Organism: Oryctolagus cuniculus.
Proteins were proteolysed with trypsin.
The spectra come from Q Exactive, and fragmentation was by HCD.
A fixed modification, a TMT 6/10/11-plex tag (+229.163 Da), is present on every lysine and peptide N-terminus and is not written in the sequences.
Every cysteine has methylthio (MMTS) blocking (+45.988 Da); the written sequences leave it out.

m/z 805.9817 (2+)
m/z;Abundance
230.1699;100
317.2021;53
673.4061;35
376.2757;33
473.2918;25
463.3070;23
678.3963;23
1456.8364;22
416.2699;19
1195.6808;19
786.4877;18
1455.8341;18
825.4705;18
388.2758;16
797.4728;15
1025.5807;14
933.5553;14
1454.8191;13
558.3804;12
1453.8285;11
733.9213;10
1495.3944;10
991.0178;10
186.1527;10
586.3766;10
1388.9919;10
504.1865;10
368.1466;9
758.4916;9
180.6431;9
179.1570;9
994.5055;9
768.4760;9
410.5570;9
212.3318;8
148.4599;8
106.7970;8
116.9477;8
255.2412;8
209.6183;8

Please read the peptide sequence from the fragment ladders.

The precursor m/z of 805.9817 at charge 2+ translates to a neutral mass of 1609.949 Da.

The y ladder begins at 19.018 (water plus a proton) and is read from the C-terminus:
y1 376.2757: +357.2579 = K(+229.16)
y2 463.3070: +87.0313 = S
y4 678.3963: +215.0893 = tentatively N + T, or Q + S, order unknown
y5 825.4705: +147.0742 = F
y7 1025.5807: +200.1102 = tentatively L/I + S, or T + V, order unknown
y9 1195.6808: +170.1001 = tentatively A + V, or G + L/I, order unknown
Subtract the last y ion from the whole peptide (MH+): 415.28 = tentatively S + V, after taking off the terminal +229.16, order unknown

Start at 1.007 (a proton) and follow the b series from the N-terminus:
b1 317.2021: +316.1948 = S with the terminal +229.16
b2 416.2699: +99.0678 = V
b3 473.2918: +57.0219 = G
b4 586.3766: +113.0848 = L/I
b5 673.4061: +87.0295 = S
b6 786.4877: +113.0816 = L/I
b7 933.5553: +147.0676 = F

Reading, N- to C-terminus: SVGLSLF[215.0893 Da]SK (unresolved stretches are given as masses). Each L may be isoleucine.

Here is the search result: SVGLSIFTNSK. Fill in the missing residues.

215.0893: TN, 215.091 by calculation
Whole peptide: calculated 1609.945 Da, measured 1609.949.

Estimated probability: 0.99
Peaks accounted for:
- 376.2757: y1+ +K
- 463.3070: y2+ +S
- 678.3963: y4+ +TN
- 825.4705: y5+ +F
- 1025.5807: y7+ +SI
- 1195.6808: y9+ +GL
- 317.2021: b1+ +S
- 416.2699: b2+ +V
- 473.2918: b3+ +G
- 586.3766: b4+ +L
- 673.4061: b5+ +S
- 786.4877: b6+ +I
- 933.5553: b7+ +F
- 768.4760: b6-H2O+
- 388.2758: a2+
- 558.3804: a4+
- 758.4916: a6+
- 797.4728: p-NH3++
- 230.1699: tag ion